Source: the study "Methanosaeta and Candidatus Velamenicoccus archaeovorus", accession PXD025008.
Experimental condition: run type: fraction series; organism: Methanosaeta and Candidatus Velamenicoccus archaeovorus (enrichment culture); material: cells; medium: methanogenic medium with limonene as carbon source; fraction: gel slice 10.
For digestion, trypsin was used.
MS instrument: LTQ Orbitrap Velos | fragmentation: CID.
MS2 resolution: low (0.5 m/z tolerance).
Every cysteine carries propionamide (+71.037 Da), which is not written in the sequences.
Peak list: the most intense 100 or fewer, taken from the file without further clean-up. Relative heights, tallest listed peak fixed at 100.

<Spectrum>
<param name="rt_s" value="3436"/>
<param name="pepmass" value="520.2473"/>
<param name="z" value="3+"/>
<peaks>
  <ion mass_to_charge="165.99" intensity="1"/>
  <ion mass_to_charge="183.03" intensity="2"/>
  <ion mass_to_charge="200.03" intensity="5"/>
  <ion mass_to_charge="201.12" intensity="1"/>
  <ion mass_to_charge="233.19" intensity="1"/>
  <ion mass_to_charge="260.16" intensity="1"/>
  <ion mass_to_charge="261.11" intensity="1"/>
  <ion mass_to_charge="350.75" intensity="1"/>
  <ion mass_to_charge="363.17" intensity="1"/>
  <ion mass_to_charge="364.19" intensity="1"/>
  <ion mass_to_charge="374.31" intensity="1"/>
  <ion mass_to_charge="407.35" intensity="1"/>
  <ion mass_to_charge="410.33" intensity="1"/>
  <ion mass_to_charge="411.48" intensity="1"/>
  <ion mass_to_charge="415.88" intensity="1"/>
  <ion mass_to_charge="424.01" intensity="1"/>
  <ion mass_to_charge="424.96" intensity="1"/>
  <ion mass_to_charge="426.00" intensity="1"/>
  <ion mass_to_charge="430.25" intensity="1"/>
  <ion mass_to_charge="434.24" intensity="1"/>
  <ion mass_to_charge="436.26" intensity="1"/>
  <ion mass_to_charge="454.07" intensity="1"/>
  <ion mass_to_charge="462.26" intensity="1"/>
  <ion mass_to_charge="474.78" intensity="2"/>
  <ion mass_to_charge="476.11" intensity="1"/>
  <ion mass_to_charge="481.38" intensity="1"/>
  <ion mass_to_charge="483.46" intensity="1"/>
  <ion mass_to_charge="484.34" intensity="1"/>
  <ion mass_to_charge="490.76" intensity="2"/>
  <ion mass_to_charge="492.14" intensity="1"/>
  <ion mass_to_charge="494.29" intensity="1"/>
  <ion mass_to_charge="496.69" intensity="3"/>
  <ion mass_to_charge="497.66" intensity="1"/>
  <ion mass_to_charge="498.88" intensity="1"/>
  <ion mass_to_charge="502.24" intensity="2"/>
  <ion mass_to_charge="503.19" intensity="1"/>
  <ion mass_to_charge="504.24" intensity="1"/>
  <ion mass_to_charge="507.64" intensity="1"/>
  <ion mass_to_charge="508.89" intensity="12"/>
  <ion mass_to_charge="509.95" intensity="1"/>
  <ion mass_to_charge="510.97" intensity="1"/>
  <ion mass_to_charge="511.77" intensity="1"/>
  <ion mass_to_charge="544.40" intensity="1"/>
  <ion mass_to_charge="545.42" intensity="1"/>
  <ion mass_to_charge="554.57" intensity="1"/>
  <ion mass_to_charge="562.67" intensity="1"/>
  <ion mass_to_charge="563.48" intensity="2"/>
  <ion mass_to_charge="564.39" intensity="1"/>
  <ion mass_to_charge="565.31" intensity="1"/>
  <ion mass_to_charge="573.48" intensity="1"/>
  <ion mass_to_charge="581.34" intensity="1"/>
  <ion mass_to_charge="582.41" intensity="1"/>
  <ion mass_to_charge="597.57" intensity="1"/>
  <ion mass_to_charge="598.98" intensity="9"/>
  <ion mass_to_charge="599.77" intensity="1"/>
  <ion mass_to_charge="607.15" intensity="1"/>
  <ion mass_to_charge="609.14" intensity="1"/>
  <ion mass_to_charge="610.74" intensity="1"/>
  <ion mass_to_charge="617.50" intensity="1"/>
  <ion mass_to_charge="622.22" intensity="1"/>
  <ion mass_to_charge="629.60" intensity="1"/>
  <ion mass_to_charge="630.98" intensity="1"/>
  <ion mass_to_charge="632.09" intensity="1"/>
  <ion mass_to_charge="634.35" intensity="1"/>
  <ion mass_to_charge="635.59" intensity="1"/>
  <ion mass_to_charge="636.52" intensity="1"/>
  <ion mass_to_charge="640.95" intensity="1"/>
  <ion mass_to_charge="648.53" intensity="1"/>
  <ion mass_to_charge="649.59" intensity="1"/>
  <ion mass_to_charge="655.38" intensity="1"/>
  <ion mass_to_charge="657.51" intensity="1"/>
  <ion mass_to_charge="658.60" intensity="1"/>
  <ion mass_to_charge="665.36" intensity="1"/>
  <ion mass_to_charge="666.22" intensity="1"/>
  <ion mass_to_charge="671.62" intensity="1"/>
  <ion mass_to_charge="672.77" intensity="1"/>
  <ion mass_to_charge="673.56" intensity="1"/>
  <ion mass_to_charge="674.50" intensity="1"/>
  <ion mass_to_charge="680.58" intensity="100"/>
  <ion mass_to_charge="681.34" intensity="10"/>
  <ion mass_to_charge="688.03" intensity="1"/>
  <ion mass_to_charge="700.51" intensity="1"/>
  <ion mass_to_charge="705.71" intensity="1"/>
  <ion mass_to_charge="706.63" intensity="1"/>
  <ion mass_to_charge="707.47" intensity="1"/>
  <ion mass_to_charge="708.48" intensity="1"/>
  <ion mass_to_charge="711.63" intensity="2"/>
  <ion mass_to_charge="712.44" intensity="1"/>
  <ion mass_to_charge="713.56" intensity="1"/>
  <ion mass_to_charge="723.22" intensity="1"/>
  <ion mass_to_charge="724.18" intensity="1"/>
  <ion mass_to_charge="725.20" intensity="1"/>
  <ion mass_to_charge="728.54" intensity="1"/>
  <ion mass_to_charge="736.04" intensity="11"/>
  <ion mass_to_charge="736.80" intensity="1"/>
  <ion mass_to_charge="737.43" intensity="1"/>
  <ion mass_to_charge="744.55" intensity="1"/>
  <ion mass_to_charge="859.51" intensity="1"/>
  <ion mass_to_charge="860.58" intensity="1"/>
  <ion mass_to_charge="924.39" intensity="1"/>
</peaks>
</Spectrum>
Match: AQYAEHFFEAFAK - 90%
Mass error: -3.3 ppm
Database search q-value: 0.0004
Stretches of unproven order: A4-K13
Fragment assignments: 200.03 b2, 496.69 y12+++, 598.98 y10++, 680.58 y11++